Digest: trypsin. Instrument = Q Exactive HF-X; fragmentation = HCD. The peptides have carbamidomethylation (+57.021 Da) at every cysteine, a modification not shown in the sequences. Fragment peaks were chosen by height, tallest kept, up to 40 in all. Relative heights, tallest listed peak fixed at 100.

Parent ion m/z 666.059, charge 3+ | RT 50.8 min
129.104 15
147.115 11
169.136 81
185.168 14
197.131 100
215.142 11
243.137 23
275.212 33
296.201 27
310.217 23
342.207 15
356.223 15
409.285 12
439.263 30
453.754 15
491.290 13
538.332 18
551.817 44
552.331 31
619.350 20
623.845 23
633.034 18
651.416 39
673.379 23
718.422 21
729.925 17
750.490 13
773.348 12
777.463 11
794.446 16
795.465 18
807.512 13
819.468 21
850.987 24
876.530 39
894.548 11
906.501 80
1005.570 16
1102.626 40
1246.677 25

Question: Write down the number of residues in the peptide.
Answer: A total of 19 residues.

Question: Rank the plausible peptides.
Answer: VPVIEIVGSPVSTVQTDKK, 90%; else PVVIEIVGSPVSTVQTDKK, 5%
The order of two neighbouring residues is in doubt.

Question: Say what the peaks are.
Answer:
y1-H2O	129.104
y1	147.115
a2	169.136
b2	197.131
int IE-CO	215.142
int IE	243.137
y2	275.212
b3	296.201
int PVI	310.217
int VIE	342.207
int IEI	356.223
b4	409.285
int PVIE	439.263
y8(2+)	453.754
y4	491.290
b5	538.332
y10(2+)	551.817
y5	619.350
y12(2+)	623.845
y18(3+)	633.034
b6	651.416
y13(2+)	673.379
y6	718.422
y14(2+)	729.925
b7	750.490
y15(2+)	794.446
b8	807.512
y7	819.468
y16(2+)	850.987
b9-H2O	876.530
b9	894.548
y8	906.501
y9	1005.570
y10	1102.626
y12	1246.677